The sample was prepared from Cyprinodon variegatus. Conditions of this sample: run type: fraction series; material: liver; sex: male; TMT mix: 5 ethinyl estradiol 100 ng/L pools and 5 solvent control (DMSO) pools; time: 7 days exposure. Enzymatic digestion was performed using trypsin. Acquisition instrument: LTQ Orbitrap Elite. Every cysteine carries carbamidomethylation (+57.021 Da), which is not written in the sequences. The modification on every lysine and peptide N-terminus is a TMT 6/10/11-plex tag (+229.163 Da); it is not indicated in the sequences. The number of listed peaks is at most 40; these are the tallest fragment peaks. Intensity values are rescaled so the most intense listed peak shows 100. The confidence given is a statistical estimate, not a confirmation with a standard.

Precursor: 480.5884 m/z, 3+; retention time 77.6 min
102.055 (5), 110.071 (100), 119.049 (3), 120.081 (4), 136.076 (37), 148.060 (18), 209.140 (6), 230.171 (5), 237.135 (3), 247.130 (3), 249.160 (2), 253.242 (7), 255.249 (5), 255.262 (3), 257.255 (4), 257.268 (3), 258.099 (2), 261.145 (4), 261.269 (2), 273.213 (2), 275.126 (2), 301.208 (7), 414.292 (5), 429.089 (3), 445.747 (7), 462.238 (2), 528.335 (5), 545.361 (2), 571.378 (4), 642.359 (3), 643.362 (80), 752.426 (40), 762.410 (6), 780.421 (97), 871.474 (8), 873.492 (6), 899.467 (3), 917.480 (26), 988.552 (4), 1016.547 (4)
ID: ALNDHHVYLE
Confidence: 0.99
Runners-up: none found
Mods: only the fixed ones; Formula: C62[13C]4H99N16[15N]O19; Precursor mass error: +1.8 ppm; Intensity explained: 87%; Bonds covered: 9 of 9; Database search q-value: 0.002; Specificity: one end was not made by the enzyme
Annotated peaks: 148.060 [y1]; 261.145 [y2]; 301.208 [b1]; 414.292 [b2]; 528.335 [b3]; 643.362 [b4]; 780.421 [b5]; 917.480 [b6]; 1016.547 [b7]; 762.410 [b5-18]; 899.467 [b6-18]; 273.213 [a1]; 752.426 [a5]; 988.552 [a7]; 209.140 [int(HV-28)]; 237.135 [int(HV)]; 247.130 [int(HH-28)]; 275.126 [int(HH)]; 102.055 [immonium E]; 110.071 [immonium H]; 136.076 [immonium Y]; 230.171 [cleaved tag]